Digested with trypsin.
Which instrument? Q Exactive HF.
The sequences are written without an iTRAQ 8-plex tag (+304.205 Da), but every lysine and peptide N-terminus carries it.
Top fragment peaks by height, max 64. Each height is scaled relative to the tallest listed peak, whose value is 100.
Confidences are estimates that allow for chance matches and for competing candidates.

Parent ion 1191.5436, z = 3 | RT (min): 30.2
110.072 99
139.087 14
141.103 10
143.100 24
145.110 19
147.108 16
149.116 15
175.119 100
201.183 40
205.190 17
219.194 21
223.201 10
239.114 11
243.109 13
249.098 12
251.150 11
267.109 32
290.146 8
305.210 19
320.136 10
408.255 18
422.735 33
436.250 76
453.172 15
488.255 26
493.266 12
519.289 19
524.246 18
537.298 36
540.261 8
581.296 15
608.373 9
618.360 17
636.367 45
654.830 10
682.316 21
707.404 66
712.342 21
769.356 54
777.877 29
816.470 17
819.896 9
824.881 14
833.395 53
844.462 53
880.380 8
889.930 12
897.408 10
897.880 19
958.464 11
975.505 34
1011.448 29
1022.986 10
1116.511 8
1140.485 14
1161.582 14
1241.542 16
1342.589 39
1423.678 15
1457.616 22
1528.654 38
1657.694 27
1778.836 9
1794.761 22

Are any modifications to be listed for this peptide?
No reportable modification.

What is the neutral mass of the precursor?
Neutral mass: 3571.609 Da; formula: (m/z − 1.00728) × 3.

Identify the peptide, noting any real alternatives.
MTVAHMWFDNQIHEADTTENQSGTSFDR
Match confidence: 0.99
Other contenders: none in contention

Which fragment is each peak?
| m/z | ion |
|---|---|
| 175.119 | y1 |
| 290.146 | y2 |
| 524.246 | y4 |
| 682.316 | y6 |
| 769.356 | y7 |
| 897.408 | y8 |
| 1011.448 | y9 |
| 1140.485 | y10 |
| 1241.542 | y11 |
| 1342.589 | y12 |
| 1457.616 | y13 |
| 1528.654 | y14 |
| 1657.694 | y15 |
| 1794.761 | y16 |
| 897.880 | y16^2 |
| 436.250 | b1 |
| 537.298 | b2 |
| 636.367 | b3 |
| 707.404 | b4 |
| 844.462 | b5 |
| 422.735 | b5^2 |
| 975.505 | b6 |
| 488.255 | b6^2 |
| 1161.582 | b7 |
| 581.296 | b7^2 |
| 654.830 | b8^2 |
| 1423.678 | b9 |
| 712.342 | b9^2 |
| 833.395 | b11^2 |
| 889.930 | b12^2 |
| 958.464 | b13^2 |
| 1022.986 | b14^2 |
| 880.380 | y8-NH3 |
| 519.289 | b2-H2O |
| 618.360 | b3-H2O |
| 824.881 | b11-NH3^2 |
| 408.255 | a1 |
| 608.373 | a3 |
| 816.470 | a5 |
| 239.114 | internal-HE-CO |
| 243.109 | internal-NQ |
| 249.098 | internal-HE-H2O |
| 251.150 | internal-IH |
| 267.109 | internal-HE |
| 453.172 | internal-HEAD |
| 110.072 | Imm-H |
| 305.210 | whole tag |

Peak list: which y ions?
y1, y2, y4, y6, y7, y8, y9, y10, y11, y12, y13, y14, y15 and y16.

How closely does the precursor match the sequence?
m/z (calc) = 1191.5419; error = +1.4 ppm.

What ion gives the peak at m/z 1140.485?
m/z: 1140.485 | Ion: y10 | Description: the last 10 residues (ENQSGTSFDR), charge 1+